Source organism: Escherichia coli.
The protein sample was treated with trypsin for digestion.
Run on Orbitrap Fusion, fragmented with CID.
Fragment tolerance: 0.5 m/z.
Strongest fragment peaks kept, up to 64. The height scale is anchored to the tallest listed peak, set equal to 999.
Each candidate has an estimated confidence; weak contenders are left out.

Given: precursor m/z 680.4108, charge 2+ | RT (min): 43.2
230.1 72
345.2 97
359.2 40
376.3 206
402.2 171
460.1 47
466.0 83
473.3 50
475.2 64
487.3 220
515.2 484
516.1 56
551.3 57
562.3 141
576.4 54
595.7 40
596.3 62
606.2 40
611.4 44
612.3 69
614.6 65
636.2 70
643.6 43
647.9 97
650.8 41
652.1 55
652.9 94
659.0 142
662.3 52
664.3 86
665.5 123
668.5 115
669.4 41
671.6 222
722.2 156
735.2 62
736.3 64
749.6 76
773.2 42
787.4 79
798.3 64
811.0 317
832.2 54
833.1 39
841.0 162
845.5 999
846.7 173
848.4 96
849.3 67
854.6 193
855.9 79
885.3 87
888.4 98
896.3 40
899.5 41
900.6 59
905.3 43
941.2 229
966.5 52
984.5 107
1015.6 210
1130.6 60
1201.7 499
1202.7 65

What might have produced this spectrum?
[TMT6plex]-DGLPWSVK[TMT6plex] - very strong

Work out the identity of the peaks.
b(1) 345.2, y(1)-NH3 359.2, y(1) 376.3, b(2) 402.2, y(2) 475.2, a(3) 487.3, b(3) 515.2, b(3) 13C 516.1, y(3) 562.3, b(4) 612.3, parent-H2O^2+ 671.6, b(5) 798.3, y(5) 845.5, y(5) 13C 846.7, b(6) 885.3, b(7)-H2O 966.5, b(7) 984.5, y(7) 1015.6

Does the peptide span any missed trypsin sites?
No.

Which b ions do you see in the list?
b1, b2, b3, b4, b5, b6 and b7.

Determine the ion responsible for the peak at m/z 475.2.
Ion: y(2). m/z: 475.2. Corresponds to the last 2 residues (VK), charge 1+.

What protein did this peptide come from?
NADH-quinone oxidoreductase subunit F (nuoF, P31979), residues 359 to 366.